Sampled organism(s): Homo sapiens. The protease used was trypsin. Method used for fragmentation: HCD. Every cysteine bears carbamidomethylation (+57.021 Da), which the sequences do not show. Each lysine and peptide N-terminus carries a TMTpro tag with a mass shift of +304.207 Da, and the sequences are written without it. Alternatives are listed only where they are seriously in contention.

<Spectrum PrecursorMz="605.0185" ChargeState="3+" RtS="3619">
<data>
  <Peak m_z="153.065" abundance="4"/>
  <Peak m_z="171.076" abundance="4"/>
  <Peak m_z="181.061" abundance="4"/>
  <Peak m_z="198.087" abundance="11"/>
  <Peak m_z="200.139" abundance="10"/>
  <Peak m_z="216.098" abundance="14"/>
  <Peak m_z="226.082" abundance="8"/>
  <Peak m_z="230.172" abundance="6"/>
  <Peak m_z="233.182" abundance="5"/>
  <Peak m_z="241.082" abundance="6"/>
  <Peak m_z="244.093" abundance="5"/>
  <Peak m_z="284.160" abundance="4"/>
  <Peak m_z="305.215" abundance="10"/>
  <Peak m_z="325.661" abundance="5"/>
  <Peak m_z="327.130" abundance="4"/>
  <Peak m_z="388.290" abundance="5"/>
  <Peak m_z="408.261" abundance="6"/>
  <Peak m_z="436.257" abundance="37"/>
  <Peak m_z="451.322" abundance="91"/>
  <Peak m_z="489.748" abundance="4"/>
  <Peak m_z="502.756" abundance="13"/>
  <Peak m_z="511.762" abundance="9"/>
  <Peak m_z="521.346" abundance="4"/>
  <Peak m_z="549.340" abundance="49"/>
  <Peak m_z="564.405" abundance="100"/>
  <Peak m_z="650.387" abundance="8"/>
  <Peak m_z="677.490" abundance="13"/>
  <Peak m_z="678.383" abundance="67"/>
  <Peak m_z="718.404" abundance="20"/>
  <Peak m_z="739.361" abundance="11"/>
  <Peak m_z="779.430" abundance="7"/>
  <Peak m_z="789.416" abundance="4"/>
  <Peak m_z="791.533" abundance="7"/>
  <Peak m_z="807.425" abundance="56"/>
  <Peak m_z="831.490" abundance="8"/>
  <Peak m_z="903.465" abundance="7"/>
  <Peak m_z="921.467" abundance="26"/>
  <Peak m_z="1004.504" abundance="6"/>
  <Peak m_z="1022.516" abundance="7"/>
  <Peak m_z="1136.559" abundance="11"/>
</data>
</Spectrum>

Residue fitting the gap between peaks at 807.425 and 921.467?
The residue matching the gap of 114.042 is asparagine (N), residue mass 114.043.

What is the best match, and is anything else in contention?
MLEENTNILK, firm

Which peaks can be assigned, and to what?
y1 (451.322), y2 (564.405), y3 (677.490), y4 (791.533), b1 (436.257), b2 (549.340), b3 (678.383), b4 (807.425), b5 (921.467), b6 (1022.516), b7 (1136.559), b4-H2O (789.416), b5-H2O (903.465), b6-H2O (1004.504), a1 (408.261), a2 (521.346), a3 (650.387), a4 (779.430), int. NT-H2O (198.087), int. NT (216.098), int. EN-H2O (226.082), int. EN (244.093), whole tag (305.215)

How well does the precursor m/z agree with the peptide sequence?
The m/z should be 605.0177 in theory, so the error is +1.4 ppm.

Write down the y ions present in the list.
y1, y2, y3 and y4.

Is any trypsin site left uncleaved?
None present.